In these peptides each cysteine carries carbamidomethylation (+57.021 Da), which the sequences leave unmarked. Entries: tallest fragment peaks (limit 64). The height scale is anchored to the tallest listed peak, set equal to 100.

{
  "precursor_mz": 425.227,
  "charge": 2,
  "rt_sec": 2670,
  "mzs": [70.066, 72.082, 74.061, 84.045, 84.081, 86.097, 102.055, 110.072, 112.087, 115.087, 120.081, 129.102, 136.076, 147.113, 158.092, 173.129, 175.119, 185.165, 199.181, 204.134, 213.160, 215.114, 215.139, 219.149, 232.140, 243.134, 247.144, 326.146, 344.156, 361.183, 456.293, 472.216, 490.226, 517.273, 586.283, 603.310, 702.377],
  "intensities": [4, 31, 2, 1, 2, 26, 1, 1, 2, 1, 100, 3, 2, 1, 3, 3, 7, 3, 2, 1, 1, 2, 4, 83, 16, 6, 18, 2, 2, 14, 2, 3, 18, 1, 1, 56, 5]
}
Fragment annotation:
72.082 V immonium
84.045 E-H2O immonium
86.097 L/I immonium
102.055 E immonium
112.087 R-NH3 immonium
120.081 F immonium
158.092 y1-NH3
175.119 y1
185.165 internal VL-CO
213.160 internal VL
215.114 y2-NH3
215.139 internal LE-CO
219.149 a2
232.140 y2
243.134 internal LE
247.144 b2
344.156 y3-NH3
361.183 y3
472.216 y4-H2O
490.226 y4
586.283 y5-NH3
603.310 y5
702.377 y6
Assignment: FVLEEGR
Confidence: near certain, 99%
PTMs: none
Backbone bonds with an ion: 6 of 6
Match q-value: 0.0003
Protein: Fructose-1,6-bisphosphatase 1 (fbp1b, A0A8C4GRA8)
Residues: 17-23
Measured neutral mass: 848.439 Da
Order not fixed by the main ion series: none

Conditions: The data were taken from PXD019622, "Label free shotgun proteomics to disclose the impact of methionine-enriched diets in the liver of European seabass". Organism(s): Dicentrarchus labrax. Sample details: material: liver; time: 85 days of feeding. Enzyme used for proteolysis: trypsin. Tandem mass spectra were obtained on Q Exactive.